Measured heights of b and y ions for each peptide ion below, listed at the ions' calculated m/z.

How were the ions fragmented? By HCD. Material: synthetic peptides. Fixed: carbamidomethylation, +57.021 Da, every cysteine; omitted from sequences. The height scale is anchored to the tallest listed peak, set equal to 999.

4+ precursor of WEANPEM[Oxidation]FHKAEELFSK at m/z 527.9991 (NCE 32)
147.113 290 y1
234.145 320 y2
316.129 310 b2
381.213 240 y3
387.166 100 b3
461.564 30 y11+++
476.261 140 y8++
494.297 150 y4
501.209 180 b4
536.929 999 y13+++
544.790 250 y9++
574.943 130 y14+++
598.262 60 b5
598.622 20 y15+++
618.325 230 y10++
623.340 140 y5
691.842 639 y11++
752.383 120 y6
756.364 190 y12++
804.890 789 y13++
823.420 250 y7
861.911 90 y14++
951.515 230 y8
1088.573 40 y9

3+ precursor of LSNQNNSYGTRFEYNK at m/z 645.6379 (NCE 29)
147.113 330 y1
201.123 240 b2
261.156 170 y2
315.166 50 b3
424.219 140 y3
428.719 30 y6++
443.225 50 b4
479.243 20 y7++
507.754 280 y8++
589.285 200 y9++
632.801 270 y10++
689.823 360 y11++
700.330 40 y5
746.844 929 y12++
756.347 20 b13++
810.874 390 y13++
856.431 30 y6
867.895 799 y14++
894.900 60 b15++
911.411 999 y15++
957.479 30 y7
1014.500 140 y8
1079.475 20 b10
1177.564 80 y9
1264.596 70 y10
1378.639 40 y11
1492.682 40 y12

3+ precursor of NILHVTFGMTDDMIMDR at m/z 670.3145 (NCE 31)
175.119 480 y1
228.134 170 b2
290.146 190 y2
421.186 999 y3
478.277 370 b4
534.270 989 y4
557.789 60 b10++
577.346 350 b5
665.311 619 y5
678.393 250 b6
780.338 839 y6
825.462 130 b7
882.483 839 b8
895.365 819 y7
996.412 659 y8
1013.524 300 b9
1184.474 50 y10
1229.598 70 b11
1344.625 150 b12

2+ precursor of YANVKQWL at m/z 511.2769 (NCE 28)
132.102 639 y1
235.108 999 b2
318.181 210 y2
349.151 390 b3
352.690 30 b6++
445.730 100 b7++
446.240 210 y3
448.219 190 b4
574.335 669 y4
576.314 90 b5
673.403 280 y5
704.373 619 b6
787.446 969 y6
858.483 519 y7
890.452 380 b7

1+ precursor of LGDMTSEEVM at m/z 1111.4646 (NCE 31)
150.058 170 y1
286.140 999 b3
518.228 390 b5
605.260 190 b6
734.303 270 b7
863.345 569 b8
962.414 200 b9

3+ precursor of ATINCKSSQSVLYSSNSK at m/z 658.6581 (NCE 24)
147.113 60 y1
173.092 130 b2
348.188 30 y3
399.703 70 y7++
400.219 60 b4
435.220 90 y4
495.737 90 b9++
522.252 410 y5
539.253 260 b10++
556.783 30 y10++
560.250 40 b5
588.788 190 b11++
645.330 150 b12++
685.315 959 y6
726.861 40 b13++
775.377 40 b7
787.878 120 y14++
798.399 999 y7
813.893 40 b15++
844.899 619 y15++
862.409 40 b8
897.468 140 y8
901.441 350 y16++
984.500 180 y9
990.467 30 b9
1077.499 140 b10
1176.568 60 b11

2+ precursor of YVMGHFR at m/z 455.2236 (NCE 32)
175.119 80 y1
258.638 40 y4++
263.139 140 b2
322.187 50 y2
324.158 100 y5++
373.692 40 y6++
459.246 50 y3
516.268 330 y4
647.308 999 y5
746.377 170 y6

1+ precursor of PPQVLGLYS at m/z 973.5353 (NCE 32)
195.113 50 b2
269.113 60 y2
323.171 699 b3
382.197 40 y3
422.240 999 b4
535.324 669 b5
592.345 370 b6
705.429 589 b7
868.493 250 b8
876.483 110 y8

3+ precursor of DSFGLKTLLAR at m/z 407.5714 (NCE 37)
175.119 519 y1
203.066 140 b2
246.156 250 y2
351.237 100 y6++
359.240 440 y3
407.156 50 b4
436.290 40 y8++
472.324 400 y4
573.372 999 y5
701.467 370 y6
749.383 30 b7
814.551 60 y7
871.572 90 y8

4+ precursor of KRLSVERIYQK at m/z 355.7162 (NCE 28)
147.113 660 y1
275.171 89 y2
357.219 71 b6++
382.565 54 b9+++
418.735 803 y6++
431.254 999 y10+++
435.269 214 b7++
438.235 107 y3
491.811 161 b8++
511.785 464 y8++
568.327 125 y9++
573.343 856 b9++
836.462 125 y6

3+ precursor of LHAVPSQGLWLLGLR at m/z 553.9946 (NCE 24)
175.119 50 y1
251.150 60 b2
259.658 30 b5++
286.200 20 y5++
288.203 50 y2
303.174 10 b6++
322.187 70 b3
345.224 589 y3
367.203 70 b7++
379.240 240 y6++
395.714 410 b8++
421.256 290 b4
435.782 20 y7++
452.256 140 b9++
458.309 769 y4
518.309 10 b5
545.296 330 b10++
571.393 719 y5
601.838 180 b11++
605.341 50 b6
620.364 50 y11++
658.380 40 b12++
686.890 20 b13++
733.399 70 b7
757.472 999 y6
790.421 629 b8
870.556 50 y7
903.505 490 b9
927.577 190 y8
1089.584 120 b10
1202.668 40 b11

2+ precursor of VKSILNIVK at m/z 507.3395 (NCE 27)
147.113 60 y1
228.171 210 b2
246.181 20 y2
315.203 30 b3
359.265 10 y3
457.805 290 y8++
473.308 30 y4
586.392 70 y5
655.414 10 b6
699.476 80 y6
768.498 70 b7
786.508 999 y7
867.566 30 b8
914.603 30 y8